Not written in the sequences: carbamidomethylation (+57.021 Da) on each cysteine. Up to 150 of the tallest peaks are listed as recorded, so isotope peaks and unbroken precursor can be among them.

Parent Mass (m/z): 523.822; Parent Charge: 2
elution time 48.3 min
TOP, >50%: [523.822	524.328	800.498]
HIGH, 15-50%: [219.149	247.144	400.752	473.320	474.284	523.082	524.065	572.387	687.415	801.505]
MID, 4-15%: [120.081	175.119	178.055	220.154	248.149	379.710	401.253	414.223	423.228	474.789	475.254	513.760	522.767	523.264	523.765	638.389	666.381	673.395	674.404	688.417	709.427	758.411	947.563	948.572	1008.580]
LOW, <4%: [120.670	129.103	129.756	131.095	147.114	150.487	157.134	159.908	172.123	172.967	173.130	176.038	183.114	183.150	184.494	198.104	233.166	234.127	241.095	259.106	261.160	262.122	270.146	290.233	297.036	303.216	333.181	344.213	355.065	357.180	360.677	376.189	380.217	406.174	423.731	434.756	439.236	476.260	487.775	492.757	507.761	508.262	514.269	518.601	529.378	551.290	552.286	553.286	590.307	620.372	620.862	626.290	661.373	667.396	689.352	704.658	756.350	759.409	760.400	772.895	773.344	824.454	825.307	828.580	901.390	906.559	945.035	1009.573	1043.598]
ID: VFLDVGLKR
Confidence: 0.99
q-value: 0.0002 | Precursor neutral mass: 1045.629 Da
Annotation:
523.822 → prec++
800.498 → y7+
524.328 → prec++ M+1
219.149 → a2+
247.144 → b2+
687.415 → y6+
474.284 → y8++
400.752 → y7++
801.505 → y7+ M+1
473.320 → y4+
572.387 → y5+
120.081 → Imm-F
474.789 → y8++ M+1
947.563 → y8+
401.253 → y7++ M+1
688.417 → y6+ M+1
475.254 → b4+
175.119 → y1+
220.154 → a2+ M+1
948.572 → y8+ M+1
248.149 → b2+ M+1
376.189 → internal FLD
233.166 → internal FL-CO
344.213 → y6++
476.260 → b4+ M+1
303.216 → y2+
261.160 → internal FL

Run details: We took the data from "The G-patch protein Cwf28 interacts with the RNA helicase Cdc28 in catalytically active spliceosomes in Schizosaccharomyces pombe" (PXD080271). In terms of species, the sample is from Schizosaccharomyces pombe. Conditions of this sample: strain: h- cwf28-TAP::KanMX4; genotype: Cwf28 C-terminally TAP-tagged; material: tandem affinity purification eluate from cells; treatment: bait: Cwf28-TAP; medium: YE + 5S, 32 °C; extract: tandem affinity purification, tryptic digest. The protein sample was treated with trypsin for digestion. The spectra come from LTQ Orbitrap Elite, and fragmentation was by HCD.